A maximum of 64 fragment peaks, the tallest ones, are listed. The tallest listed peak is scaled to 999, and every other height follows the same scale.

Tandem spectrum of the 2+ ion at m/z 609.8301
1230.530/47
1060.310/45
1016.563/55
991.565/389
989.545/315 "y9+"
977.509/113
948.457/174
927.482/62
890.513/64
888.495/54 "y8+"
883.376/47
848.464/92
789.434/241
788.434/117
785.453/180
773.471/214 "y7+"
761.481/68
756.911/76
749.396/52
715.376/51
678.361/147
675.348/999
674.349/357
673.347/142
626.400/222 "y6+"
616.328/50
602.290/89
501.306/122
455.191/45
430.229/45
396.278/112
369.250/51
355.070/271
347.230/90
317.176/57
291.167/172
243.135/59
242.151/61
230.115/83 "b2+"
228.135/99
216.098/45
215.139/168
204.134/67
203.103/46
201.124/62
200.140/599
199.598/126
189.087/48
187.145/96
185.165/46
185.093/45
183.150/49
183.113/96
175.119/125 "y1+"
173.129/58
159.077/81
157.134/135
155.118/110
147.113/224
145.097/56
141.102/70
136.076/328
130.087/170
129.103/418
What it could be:
1) TQTDFPALAVR, strong, 90%
Chemical formula: C54H87N15O17 | Mass error: +4.3 ppm | Explained intensity: 11% | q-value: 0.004

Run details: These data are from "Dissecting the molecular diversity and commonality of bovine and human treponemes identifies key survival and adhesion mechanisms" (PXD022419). Sample conditions: organism: Treponema phagedenis; material: cell pellet. Peptides were produced with trypsin as the protease. Instrument used: Q Exactive.